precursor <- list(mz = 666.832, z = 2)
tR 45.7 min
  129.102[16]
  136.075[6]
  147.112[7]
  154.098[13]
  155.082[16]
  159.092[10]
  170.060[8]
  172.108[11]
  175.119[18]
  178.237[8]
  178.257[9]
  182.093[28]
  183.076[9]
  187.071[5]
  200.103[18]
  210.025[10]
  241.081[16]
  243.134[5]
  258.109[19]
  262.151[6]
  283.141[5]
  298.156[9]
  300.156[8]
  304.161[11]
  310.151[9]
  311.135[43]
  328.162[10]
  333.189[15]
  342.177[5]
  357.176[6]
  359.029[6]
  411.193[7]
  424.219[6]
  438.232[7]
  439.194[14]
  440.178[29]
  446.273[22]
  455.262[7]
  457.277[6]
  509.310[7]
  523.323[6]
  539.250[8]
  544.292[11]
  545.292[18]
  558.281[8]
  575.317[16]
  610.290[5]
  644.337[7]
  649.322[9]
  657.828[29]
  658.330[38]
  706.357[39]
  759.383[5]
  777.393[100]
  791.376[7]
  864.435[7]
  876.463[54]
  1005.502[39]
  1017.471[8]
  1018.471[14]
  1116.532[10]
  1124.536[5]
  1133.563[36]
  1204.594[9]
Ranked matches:
1. QAQEVAMEIASR - secure, 99%
Modified residues: none
Molecular formula: C54H93N17O20S
Calculated monoisotopic mass: 1331.6503 Da
Backbone bonds with an ion: 11 of 11
Peaks accounted for: 172.11 -> a2, 175.12 -> y1, 182.09 -> b2-18, 183.08 -> b2-17, 200.10 -> b2, 243.13 -> internal EI, 258.11 -> internal QE, 262.15 -> y2, 300.16 -> internal EVA, 310.15 -> b3-18, 311.14 -> b3-17, 328.16 -> b3, 333.19 -> y3, 357.18 -> internal QEV, 439.19 -> b4-18, 440.18 -> b4-17, 446.27 -> y4, 539.25 -> b5-17, 575.32 -> y5, 610.29 -> b6-17, 657.83 -> parent-18(2+), 658.33 -> parent-18(2+) iso1, 706.36 -> y6, 759.38 -> y7-18, 777.39 -> y7, 876.46 -> y8, 1005.50 -> y9, 1116.53 -> y10-17, 1133.56 -> y10, 1204.59 -> y11

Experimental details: The sample derives from Moorella thermoacetica ATCC 39073. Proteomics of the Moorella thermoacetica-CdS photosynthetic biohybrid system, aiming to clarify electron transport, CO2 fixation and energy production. Protease for the digest: trypsin. Note that the data were acquired on Orbitrap Fusion Lumos with HCD fragmentation.